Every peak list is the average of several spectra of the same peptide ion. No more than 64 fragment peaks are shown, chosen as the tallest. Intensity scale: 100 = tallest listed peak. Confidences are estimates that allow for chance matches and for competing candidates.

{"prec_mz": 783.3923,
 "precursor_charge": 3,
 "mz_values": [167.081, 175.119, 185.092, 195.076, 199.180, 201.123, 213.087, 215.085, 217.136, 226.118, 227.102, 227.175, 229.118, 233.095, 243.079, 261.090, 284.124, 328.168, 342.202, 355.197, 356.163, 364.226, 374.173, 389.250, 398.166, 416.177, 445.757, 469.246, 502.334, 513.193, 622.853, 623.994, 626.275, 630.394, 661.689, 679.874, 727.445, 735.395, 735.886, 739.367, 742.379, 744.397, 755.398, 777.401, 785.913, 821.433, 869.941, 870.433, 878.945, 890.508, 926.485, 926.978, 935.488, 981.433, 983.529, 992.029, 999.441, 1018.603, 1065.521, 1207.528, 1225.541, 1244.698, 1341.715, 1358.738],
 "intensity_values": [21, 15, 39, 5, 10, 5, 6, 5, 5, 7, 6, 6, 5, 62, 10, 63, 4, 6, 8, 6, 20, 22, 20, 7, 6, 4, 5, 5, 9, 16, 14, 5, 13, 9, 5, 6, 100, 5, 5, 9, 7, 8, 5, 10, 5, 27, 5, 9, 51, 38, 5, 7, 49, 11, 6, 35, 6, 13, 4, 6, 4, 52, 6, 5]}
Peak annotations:
* 175.119 = y(1) +R
* 389.250 = y(3) +TI
* 502.334 = y(4) +L
* 630.394 = y(5) +Q
* 727.445 = y(6) +P
* 364.226 = y(6)++
* 890.508 = y(7) +Y
* 445.757 = y(7)++
* 1018.603 = y(8) +K
* 1244.698 = y(10) +PE
* 622.853 = y(10)++
* 1358.738 = y(11) +N
* 679.874 = y(11)++
* 744.397 = y(12)++ +E
* 261.090 = b(2) +EM
* 374.173 = b(3) +L
* 1341.715 = y(11)-NH3
* 735.395 = y(12)-H2O++
* 735.886 = y(12)-NH3++
* 243.079 = b(2)-H2O
* 356.163 = b(3)-H2O
* 469.246 = b(4)-H2O
* 233.095 = a(2)
* 199.180 = int. LL-CO
* 201.123 = int. LD-CO
* 226.118 = int. PQ
* 227.102 = int. PE
* 227.175 = int. LL
* 229.118 = int. LD
* 342.202 = int. LLD
* 355.197 = int. PEK
Best hit: EMLLDAM[+57.0215]ENPEKYPQLTIR
Confidence in the match: 0.80
Next best: EMLLD[+57.0215]AMENPEKYPQLTIR [0.15]
These differ only in where the modification sits.

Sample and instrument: The sample was prepared from Escherichia coli. These are HCD spectra.